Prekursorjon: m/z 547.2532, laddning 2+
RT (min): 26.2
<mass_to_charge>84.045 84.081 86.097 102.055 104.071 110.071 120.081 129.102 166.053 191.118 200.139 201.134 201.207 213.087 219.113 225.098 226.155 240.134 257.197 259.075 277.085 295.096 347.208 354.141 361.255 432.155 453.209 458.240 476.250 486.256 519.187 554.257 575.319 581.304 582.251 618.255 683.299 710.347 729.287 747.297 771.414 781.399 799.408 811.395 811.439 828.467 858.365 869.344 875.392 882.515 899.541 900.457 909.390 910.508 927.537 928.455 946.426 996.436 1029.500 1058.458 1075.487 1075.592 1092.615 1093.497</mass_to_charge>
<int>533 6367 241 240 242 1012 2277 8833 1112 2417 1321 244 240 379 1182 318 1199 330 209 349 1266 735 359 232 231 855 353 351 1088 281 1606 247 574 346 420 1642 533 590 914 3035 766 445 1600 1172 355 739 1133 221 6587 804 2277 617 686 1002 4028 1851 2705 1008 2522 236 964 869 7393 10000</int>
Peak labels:
| m/z | ion |
|---|---|
| 84.05 | immonium E-H2O |
| 84.08 | immonium K-NH3 |
| 102.06 | immonium E |
| 110.07 | immonium H |
| 120.08 | immonium F |
| 166.05 | y_1 |
| 191.12 | a_2 |
| 219.11 | b_2 |
| 277.09 | y_2-H2O |
| 295.10 | y_2 |
| 347.21 | b_3 |
| 354.14 | SHE internal |
| 432.16 | y_3 |
| 453.21 | EVSH internal |
| 458.24 | b_4-H2O |
| 476.25 | b_4 |
| 519.19 | y_4 |
| 554.26 | y_5-CH4SO |
| 575.32 | b_5 |
| 618.26 | y_5 |
| 683.30 | y_6-CH4SO |
| 729.29 | y_6-H2O |
| 747.30 | y_6 |
| 771.41 | a_7 |
| 781.40 | b_7-H2O |
| 799.41 | b_7 |
| 811.40 | y_7-CH4SO |
| 858.37 | y_7-NH3 |
| 875.39 | y_7 |
| 900.46 | a_8 |
| 928.46 | b_8 |
| 946.43 | y_8 |
| 1093.50 | precursor |
Leading candidate: FAKEVSHEM(+15.99)
Reliability: 0.99
Modifications: oxidation on M9
Molecular formula: C47H72N12O16S
Share of listed intensity explained: 59%
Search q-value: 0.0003
Protein: mRNA-capping enzyme (RNGTT, O60942)
Protein positions: 429-437
Protein's organism: Homo sapiens
Residues whose order the peaks leave open: none

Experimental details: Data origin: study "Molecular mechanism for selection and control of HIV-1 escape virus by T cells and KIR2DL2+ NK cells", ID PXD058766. Species listed for the study: Homo sapiens and Human immunodeficiency virus 1. Conditions of this sample: strain: CD4.221-C*12:02; material: B lymphoblastoid cells; treatment: HIV-1 NL4-3 PolV472A infection; genotype: virus Pol V472A mutant; time: 3 days post infection; extract: HLA class I peptides (W6/32 immunoprecipitation); fraction: even fraction pool. The peptides were not produced by a protease digestion step. MS/MS acquired on Q Exactive HF.